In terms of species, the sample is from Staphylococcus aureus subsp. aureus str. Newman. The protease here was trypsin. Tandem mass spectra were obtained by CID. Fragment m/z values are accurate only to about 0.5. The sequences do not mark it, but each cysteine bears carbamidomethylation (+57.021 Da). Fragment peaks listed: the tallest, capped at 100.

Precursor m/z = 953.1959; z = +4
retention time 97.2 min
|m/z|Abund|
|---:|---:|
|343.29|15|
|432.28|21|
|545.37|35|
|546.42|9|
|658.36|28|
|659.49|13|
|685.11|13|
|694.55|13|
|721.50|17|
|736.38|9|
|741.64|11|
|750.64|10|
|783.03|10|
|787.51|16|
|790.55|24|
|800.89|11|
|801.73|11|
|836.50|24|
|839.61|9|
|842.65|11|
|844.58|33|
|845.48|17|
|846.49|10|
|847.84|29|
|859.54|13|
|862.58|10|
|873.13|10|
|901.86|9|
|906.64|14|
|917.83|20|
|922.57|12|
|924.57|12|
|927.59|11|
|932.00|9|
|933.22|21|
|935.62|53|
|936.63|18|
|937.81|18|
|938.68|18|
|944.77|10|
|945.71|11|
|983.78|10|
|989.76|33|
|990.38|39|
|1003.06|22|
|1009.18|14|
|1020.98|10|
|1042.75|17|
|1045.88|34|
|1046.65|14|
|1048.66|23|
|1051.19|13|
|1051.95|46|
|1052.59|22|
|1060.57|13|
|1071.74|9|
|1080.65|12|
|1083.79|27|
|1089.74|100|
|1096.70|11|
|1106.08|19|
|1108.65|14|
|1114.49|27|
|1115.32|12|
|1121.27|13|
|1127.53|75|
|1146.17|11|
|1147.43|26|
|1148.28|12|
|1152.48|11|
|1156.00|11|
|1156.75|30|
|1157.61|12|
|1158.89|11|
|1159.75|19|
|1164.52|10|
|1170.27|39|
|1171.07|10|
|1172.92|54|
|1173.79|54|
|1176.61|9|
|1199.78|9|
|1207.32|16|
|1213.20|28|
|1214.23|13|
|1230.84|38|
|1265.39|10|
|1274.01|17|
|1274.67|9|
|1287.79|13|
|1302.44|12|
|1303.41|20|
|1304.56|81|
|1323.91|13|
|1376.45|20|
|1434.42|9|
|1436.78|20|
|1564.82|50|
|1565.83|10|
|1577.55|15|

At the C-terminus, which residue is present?
R = arginine.

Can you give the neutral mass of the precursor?
Mass (neutral) 3808.754 Da, computed as (m/z − 1.00728) × 4.

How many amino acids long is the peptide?
It has 36 residues.

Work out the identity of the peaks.
y3 = 432.28 | y4 = 545.37 | y5 = 658.36 | y6 = 787.51 | y7 = 844.58 | y8 = 945.71 | y9 = 1060.57 | y21^2 = 1156.00 | b15^2 = 750.64 | b16^2 = 800.89 | b18^2 = 873.13 | b23^2 = 1172.92 | b26^2 = 1302.44 | b29^3 = 989.76 | y4 iso1 = 546.42 | y5 iso1 = 659.49 | y7 iso1 = 845.48

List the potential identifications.
GIDAIGQAYHSGDTITGSTVHYVDSGM(ox)DTGEIIEQR - very strong, 98%

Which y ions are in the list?
y3, y4, y5, y6, y7, y8, y9 and y21.